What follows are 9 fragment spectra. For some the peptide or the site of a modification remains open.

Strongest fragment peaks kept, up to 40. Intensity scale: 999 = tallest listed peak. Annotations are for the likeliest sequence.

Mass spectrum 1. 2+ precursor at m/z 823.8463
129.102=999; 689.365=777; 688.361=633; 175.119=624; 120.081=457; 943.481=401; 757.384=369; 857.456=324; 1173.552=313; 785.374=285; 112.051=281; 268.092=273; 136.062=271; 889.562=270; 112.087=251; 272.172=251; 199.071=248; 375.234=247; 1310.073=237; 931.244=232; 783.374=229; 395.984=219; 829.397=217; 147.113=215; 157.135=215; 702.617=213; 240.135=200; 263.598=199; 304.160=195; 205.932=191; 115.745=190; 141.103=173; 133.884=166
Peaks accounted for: -
Leading candidate: no reliable match
Precursor neutral mass: 1645.678 Da

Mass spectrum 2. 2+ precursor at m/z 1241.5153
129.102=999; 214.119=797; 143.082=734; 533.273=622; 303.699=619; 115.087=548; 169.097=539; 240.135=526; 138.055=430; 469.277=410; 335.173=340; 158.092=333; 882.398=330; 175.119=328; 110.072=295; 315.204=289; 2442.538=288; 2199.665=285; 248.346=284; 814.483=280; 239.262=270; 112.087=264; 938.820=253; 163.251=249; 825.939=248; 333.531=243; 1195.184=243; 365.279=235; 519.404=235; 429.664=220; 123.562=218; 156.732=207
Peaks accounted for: -
Leading candidate: unknown
Precursor neutral mass: 2481.016 Da

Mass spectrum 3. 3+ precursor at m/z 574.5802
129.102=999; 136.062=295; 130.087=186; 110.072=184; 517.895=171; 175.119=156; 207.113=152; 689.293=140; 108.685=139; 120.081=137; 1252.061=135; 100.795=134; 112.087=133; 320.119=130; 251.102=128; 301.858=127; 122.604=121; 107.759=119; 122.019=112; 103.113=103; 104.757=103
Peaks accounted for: -
Leading candidate: unidentified
Precursor neutral mass: 1720.719 Da

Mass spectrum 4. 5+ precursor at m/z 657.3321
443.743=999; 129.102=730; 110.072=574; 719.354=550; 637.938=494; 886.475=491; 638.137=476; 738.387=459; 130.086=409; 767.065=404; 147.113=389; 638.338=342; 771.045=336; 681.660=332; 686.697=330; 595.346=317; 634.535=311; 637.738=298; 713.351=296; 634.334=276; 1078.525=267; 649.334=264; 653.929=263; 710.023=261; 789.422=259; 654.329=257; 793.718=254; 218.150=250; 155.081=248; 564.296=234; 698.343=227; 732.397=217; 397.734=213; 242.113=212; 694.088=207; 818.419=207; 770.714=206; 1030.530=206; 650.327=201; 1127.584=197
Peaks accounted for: -
Leading candidate: not identified
Precursor neutral mass: 3281.624 Da

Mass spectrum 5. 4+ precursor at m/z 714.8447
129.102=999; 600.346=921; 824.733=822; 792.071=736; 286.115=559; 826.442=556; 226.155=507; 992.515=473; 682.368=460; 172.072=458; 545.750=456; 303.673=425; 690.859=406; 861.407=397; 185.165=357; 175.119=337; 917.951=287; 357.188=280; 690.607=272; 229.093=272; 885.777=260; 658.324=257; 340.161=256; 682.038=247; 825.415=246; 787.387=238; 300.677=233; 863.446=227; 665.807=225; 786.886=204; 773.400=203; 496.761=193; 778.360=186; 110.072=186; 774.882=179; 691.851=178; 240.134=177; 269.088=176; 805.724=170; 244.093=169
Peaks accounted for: -
Leading candidate: unassigned
Precursor neutral mass: 2855.350 Da

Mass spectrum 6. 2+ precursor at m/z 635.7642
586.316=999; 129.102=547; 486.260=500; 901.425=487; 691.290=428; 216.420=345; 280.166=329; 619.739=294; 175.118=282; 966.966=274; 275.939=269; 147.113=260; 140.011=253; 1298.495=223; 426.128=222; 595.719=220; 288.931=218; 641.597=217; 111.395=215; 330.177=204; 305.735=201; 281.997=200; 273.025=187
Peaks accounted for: -
Leading candidate: not identified
Precursor neutral mass: 1269.514 Da

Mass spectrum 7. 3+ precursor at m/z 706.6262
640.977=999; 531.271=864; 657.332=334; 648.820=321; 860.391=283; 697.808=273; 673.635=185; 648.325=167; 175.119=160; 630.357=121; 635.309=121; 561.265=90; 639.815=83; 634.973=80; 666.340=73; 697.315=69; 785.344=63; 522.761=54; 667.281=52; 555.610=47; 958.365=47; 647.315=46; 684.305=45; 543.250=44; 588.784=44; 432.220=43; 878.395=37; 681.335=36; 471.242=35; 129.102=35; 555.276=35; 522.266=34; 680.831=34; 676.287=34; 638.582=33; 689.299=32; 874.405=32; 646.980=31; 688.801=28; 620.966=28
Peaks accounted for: -
Leading candidate: unknown
Precursor neutral mass: 2116.857 Da

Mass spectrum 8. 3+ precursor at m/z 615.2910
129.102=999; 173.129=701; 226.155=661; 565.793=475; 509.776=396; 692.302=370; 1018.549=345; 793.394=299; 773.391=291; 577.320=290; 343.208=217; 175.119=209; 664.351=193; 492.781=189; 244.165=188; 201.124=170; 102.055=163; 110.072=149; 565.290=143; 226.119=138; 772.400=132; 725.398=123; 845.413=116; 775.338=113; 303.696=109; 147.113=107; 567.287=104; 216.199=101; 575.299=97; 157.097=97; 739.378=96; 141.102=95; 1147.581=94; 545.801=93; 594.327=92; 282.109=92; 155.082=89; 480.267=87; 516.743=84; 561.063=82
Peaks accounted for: 175.119 (y1) | 343.208 (y3) | 480.267 (y4) | 577.320 (y5) | 664.351 (y6) | 793.394 (y7) | 1018.549 (y9) | 509.776 (y9^2) | 1147.581 (y10) | 201.124 (b2) | 565.290 (y10-18^2) | 773.391 (y14-98^2) | 173.129 (a2) | 226.155 (internal-PK) | 102.055 (imm E) | 110.072 (imm H)
Leading candidate: SLS(ph)TEVEPKESPHPAR
Confidence in the match: low
Other candidates: SLST(ph)EVEPKESPHPAR [low]
Localization is not certain.
Precursor neutral mass: 1842.851 Da

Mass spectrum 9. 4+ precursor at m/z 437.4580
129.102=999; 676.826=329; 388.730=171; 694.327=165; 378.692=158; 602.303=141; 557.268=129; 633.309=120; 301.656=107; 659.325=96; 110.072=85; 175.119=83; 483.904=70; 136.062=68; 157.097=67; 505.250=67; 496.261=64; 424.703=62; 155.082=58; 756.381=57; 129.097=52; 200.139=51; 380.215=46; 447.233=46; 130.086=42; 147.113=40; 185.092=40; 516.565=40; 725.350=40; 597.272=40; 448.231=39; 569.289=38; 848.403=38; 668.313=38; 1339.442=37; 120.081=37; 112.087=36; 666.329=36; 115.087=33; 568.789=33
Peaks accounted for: 175.119 (y1) | 516.565 (y14^3) | 200.139 (b2) | 447.233 (b8^2) | 448.231 (y4-98) | 505.250 (y5-98) | 602.303 (y6-98) | 301.656 (y6-98^2) | 659.325 (y7-98) | 568.789 (y11-98^2) | 633.309 (y12-98^2) | 676.826 (y13-98^2) | 725.350 (y14-98^2) | 557.268 (internal-PSESR) | 694.327 (internal-PSESRH) | 110.072 (imm H) | 112.087 (imm R-17) | 120.081 (imm F) | 569.289 (y11-98^2 iso1)
Leading candidate: AKPSESRHPGPGS(ph)FGR
Confidence in the match: very high
Chemical formula: C71H112N25O25P | Precursor neutral mass: 1745.803 Da

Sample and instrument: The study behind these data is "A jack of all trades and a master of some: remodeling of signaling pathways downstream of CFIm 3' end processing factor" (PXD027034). The sample was sourced from Homo sapiens. Mass spectrometer used: Q Exactive HF.